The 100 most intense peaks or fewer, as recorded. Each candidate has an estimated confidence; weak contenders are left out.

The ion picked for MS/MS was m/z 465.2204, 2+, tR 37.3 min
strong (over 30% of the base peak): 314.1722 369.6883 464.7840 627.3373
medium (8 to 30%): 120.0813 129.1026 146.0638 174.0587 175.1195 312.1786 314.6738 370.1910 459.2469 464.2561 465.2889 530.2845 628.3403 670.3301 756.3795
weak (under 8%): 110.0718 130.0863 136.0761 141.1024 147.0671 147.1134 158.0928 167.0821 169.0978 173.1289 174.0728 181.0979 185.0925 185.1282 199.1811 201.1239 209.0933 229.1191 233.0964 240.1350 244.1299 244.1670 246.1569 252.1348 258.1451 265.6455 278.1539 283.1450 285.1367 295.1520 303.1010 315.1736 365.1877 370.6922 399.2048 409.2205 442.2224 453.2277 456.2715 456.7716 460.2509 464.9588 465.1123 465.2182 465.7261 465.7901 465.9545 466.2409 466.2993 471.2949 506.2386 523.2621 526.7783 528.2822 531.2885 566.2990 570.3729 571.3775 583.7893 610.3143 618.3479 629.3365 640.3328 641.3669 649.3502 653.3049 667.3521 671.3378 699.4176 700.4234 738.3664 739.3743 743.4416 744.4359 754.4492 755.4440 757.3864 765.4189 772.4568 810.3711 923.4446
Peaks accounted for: 175.1195: y1, 312.1786: y2, 459.2469: y3, 530.2845: y4, 265.6455: y4++, 627.3373: y5, 314.1722: y5++, 756.3795: y6, 174.0587: b1, 303.1010: b2, 158.0928: y1-NH3, 295.1520: y2-NH3, 442.2224: y3-NH3, 610.3143: y5-NH3, 738.3664: y6-H2O, 369.6883: y6-H2O++, 146.0638: a1, 465.2182: precursor++, 141.1024: PA-CO internal, 169.0978: PA internal, 285.1367: FH internal, 453.2277: PAFH internal, 110.0718: imm(H), 120.0813: imm(F), 147.0671: a1 13C, 314.6738: y5++ 13C, 315.1736: y5++ 13C2, 370.1910: y6-H2O++ 13C, 370.6922: y6-H2O++ 13C2, 460.2509: y3 13C, 531.2885: y4 13C, 628.3403: y5 13C, 739.3743: y6-H2O 13C, 757.3864: y6 13C
Best candidate: (ac)-MEPAFHR
Confidence: very high, 99%
Mods: acetylation on the N-terminus
Precursor mass error: +4.0 ppm
Intensity explained: 63%
Observed mass: 928.426 Da

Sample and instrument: The biological source of the sample is Homo sapiens. Fragmentation used: HCD.